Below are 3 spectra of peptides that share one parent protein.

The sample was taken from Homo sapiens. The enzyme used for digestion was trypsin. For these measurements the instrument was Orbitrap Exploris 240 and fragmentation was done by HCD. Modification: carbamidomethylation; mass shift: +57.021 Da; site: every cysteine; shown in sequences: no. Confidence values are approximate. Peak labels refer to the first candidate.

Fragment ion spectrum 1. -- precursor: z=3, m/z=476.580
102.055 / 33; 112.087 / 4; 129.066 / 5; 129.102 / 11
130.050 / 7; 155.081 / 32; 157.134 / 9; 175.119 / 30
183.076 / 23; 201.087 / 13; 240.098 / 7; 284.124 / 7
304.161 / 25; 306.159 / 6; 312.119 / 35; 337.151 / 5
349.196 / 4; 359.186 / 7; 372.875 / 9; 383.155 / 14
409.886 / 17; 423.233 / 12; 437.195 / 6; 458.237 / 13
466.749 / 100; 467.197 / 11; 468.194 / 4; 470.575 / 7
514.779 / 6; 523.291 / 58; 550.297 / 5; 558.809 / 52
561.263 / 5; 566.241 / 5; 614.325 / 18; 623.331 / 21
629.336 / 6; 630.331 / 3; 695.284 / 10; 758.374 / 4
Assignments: {"175.119": "y_1", "304.161": "y_2", "561.263": "y_4", "359.186": "y_5++", "423.233": "y_6++", "466.749": "y_7++", "523.291": "y_8++", "558.809": "y_9++", "372.875": "y_9+++", "623.331": "y_10++", "183.076": "b_2", "312.119": "b_3", "383.155": "b_4", "458.237": "y_7-NH3++", "514.779": "y_8-NH3++", "550.297": "y_9-NH3++", "614.325": "y_10-H2O++", "566.241": "b_6-NH3", "155.081": "a_2", "284.124": "a_3", "470.575": "precursor-H2O+++", "201.087": "internal-AE", "102.055": "immonium E", "112.087": "immonium R-NH3"}
Candidate sequences:
1. (pyro)-QAEAISKRQEER - firm

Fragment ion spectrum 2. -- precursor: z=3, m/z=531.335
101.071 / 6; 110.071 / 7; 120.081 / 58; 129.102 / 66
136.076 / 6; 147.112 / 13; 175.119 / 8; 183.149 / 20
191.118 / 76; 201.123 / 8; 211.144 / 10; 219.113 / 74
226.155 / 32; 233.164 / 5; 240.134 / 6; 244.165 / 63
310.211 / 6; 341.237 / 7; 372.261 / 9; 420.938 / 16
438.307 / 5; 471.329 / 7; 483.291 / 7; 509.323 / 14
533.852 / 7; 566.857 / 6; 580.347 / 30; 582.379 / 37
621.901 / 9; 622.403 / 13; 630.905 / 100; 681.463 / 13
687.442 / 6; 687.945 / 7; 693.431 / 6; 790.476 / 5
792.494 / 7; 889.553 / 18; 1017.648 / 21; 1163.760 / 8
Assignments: {"147.112": "y_1", "244.165": "y_2", "372.261": "y_3", "471.329": "y_4", "681.463": "y_6", "341.237": "y_6++", "533.852": "y_9++", "1163.760": "y_10", "582.379": "y_10++", "630.905": "y_11++", "420.938": "y_11+++", "687.442": "y_12++", "219.113": "b_2", "129.102": "y_1-H2O", "226.155": "y_2-H2O", "621.901": "y_11-H2O++", "191.118": "a_2", "183.149": "internal-IP-CO", "211.144": "internal-IP", "310.211": "internal-PIV", "438.307": "internal-KPIV", "483.291": "internal-PKEK", "580.347": "internal-PPKEK", "693.431": "internal-PKEKPI", "120.081": "immonium F", "622.403": "y_11-H2O++ M+1", "687.945": "y_12++ M+1"}
Candidate sequences:
1. AFIPPKEKPIVKPK - firm

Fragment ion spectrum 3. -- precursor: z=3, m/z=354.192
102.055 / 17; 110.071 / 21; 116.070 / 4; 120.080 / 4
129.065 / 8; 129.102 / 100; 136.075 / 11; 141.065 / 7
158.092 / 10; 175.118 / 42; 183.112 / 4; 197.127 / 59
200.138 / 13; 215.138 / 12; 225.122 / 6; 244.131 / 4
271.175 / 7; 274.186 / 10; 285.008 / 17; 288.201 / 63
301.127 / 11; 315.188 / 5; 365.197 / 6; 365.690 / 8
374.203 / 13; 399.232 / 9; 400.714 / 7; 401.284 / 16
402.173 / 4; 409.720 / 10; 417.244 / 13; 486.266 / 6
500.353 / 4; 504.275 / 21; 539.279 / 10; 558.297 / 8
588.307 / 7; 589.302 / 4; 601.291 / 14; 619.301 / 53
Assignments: {"175.118": "y_1", "288.201": "y_2", "417.244": "y_3", "504.275": "y_4", "619.301": "y_5", "374.203": "y_6++", "409.720": "y_7++", "158.092": "y_1-NH3", "271.175": "y_2-NH3", "399.232": "y_3-H2O", "486.266": "y_4-H2O", "244.131": "y_4-NH3++", "601.291": "y_5-H2O", "365.197": "y_6-H2O++", "365.690": "y_6-NH3++", "400.714": "y_7-H2O++", "225.122": "b_2-H2O", "539.279": "b_5-H2O", "102.055": "a_1", "215.138": "a_2", "200.138": "internal-AK"}
Candidate sequences:
1. ELAKDSELR - firm

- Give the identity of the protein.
  KRR1 small subunit processome component homolog (KRR1, Q13601).

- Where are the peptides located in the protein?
  ELAKDSELR (227-235), QAEAISKRQEER (306-317), AFIPPKEKPIVKPK (320-333).

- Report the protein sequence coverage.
  The covered part amounts to 35 of 381 residues (9%).